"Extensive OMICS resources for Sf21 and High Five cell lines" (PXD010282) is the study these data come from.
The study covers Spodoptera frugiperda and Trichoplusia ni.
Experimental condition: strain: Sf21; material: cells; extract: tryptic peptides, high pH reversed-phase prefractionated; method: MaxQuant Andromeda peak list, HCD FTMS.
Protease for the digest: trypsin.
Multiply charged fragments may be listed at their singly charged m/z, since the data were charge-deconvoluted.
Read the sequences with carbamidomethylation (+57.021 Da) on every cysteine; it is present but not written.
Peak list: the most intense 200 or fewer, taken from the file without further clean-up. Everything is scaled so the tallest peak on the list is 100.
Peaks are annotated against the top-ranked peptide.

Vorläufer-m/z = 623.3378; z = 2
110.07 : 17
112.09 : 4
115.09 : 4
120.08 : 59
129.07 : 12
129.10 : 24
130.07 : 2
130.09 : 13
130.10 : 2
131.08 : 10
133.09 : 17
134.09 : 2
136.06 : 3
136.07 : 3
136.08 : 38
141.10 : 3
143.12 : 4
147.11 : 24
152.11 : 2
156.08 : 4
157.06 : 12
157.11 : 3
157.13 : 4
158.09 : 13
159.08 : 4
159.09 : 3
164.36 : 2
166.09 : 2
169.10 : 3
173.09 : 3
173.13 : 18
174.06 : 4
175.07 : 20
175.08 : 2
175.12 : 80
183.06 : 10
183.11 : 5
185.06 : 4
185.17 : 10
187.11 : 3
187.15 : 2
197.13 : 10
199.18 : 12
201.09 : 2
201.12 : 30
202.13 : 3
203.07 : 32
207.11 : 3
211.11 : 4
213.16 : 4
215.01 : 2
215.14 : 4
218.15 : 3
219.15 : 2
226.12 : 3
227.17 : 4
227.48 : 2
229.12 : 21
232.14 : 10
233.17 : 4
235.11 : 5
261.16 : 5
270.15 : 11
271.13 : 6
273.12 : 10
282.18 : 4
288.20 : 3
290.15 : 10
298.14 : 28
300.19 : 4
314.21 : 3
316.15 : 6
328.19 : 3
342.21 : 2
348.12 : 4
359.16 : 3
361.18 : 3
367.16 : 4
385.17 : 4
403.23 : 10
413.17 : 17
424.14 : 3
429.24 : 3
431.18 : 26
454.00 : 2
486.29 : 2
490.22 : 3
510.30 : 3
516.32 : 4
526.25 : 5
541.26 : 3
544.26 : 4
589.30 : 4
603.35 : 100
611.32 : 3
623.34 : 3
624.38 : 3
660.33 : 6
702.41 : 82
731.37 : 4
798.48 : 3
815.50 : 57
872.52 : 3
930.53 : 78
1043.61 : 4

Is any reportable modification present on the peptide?
No, none.

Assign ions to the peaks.
175.12 y1 +R; 290.15 y2 +D; 403.23 y3 +I; 516.32 y4 +L; 603.35 y5 +S; 702.41 y6 +V; 815.50 y7 +L; 930.53 y8 +D; 1043.61 y9 +L; 203.07 b2 +DS; 316.15 b3 +L; 431.18 b4 +D; 544.26 b5 +L; 157.11 y1-H2O; 158.09 y1-NH3; 273.12 y2-NH3; 798.48 y7-NH3; 185.06 b2-H2O; 298.14 b3-H2O; 413.17 b4-H2O; 526.25 b5-H2O; 175.07 a2; 623.34 precursor++; 169.10 VS-H2O internal; 173.13 SL-CO internal; 183.11 SL-H2O internal; 185.17 LV-CO internal; 187.11 VS internal; 199.18 LI-CO internal; 201.12 SL internal; 213.16 LV internal; 227.17 LI internal; 229.12 LD internal; 282.18 LVS-H2O internal; 300.19 LVS internal; 314.21 SLI internal; 328.19 DLV internal; 342.21 LDL internal; 429.24 SLDL internal; 112.09 imm. R-NH3; 202.13 SL internal M+1

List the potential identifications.
DSLDLVSLIDR - very strong

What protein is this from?
E3 ubiquitin-protein ligase (LOC118271145, A0A9R0EW96, Spodoptera frugiperda), residues 287 to 297 (not unique: other genes encoding it, 1).